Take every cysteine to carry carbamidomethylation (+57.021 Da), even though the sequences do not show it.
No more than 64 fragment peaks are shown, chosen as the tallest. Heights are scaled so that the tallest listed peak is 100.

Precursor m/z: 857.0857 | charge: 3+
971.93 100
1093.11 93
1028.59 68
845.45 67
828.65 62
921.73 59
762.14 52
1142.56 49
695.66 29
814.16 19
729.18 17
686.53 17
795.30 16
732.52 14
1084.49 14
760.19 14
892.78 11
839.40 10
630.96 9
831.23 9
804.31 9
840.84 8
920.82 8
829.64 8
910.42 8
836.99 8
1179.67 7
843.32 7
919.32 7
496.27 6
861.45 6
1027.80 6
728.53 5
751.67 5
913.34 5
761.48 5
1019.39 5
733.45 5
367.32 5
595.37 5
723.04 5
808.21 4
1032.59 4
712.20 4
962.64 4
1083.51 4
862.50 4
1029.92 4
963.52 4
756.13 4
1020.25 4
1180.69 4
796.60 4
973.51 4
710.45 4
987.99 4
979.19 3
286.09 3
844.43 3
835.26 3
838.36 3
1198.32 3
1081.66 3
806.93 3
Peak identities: y5 at 595.37 | y7 at 861.45 | y11 2+ at 695.66 | y12 2+ at 760.19 | y13 2+ at 828.65 | y14 2+ at 892.78 | y15 2+ at 921.73 | y16 2+ at 971.93 | y17 2+ at 1028.59 | y18 2+ at 1093.11 | y18 3+ at 729.18 | y19 2+ at 1142.56 | y19 3+ at 762.14 | y20 3+ at 795.30 | y21 3+ at 814.16 | b3 at 286.09 | b7 at 728.53 | b11 at 1179.67 | b17 2+ at 987.99 | b21 2+ at 1198.32 | y7-H2O at 843.32 | b5-H2O at 496.27 | b7-H2O at 710.45 | b10-H2O at 1032.59 | y6 or b19 3+ at 732.52 | y18-NH3 2+ or y18-H2O 2+ at 1084.49 | b11 M+1 at 1180.69
Proposed sequence: EGVVEITGKHEERQ[+0.9840]DEHGYISR
Chance of being right: 0.45
Alternatives: EGVVEITGKHEER[+0.9840]QDEHGYISR, probability 0.35
These differ only in where the modification sits.

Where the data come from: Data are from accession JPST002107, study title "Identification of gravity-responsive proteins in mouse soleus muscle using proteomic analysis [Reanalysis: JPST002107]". Organism(s): Mus musculus. Digestion enzyme: trypsin. Fragmentation by CID; spectra measured on LTQ Orbitrap Elite. The fragment scans are low resolution (about ±0.5 m/z).